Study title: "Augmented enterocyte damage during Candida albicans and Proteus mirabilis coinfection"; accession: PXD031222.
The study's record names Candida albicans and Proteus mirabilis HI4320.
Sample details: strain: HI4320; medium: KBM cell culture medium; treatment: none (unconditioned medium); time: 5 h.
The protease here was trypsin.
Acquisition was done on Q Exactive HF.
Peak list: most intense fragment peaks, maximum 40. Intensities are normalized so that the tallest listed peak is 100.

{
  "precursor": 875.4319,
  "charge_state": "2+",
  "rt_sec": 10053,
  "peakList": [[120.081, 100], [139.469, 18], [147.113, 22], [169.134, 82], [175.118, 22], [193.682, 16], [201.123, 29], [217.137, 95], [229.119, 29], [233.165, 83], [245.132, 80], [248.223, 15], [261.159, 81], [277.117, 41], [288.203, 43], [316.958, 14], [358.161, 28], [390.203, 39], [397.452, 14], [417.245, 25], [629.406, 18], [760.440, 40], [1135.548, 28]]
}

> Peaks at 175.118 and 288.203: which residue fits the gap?
It works out to 113.085, which fits leucine or isoleucine (L/I) (residue mass 113.084).

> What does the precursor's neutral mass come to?
First m/z − 1.00728, then × 2: 1748.849 Da.

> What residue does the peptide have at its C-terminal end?
Arginine, R.

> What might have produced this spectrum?
LMIQEMEDMLVEIR
Match confidence: very high

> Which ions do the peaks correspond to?
* 217.14 = a2
* 245.13 = b2
* 288.20 = y2
* 760.44 = y6
* 1135.55 = y9
* 417.25 = y3
* 175.12 = y1

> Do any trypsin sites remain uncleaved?
None present.

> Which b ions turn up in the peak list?
b2.

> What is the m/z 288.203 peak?
The peak at m/z 288.203 is the ion y2, which here means the last 2 residues (IR), charge 1+.

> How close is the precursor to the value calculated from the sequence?
theoretical_mz=875.4328; error=-1.1 ppm.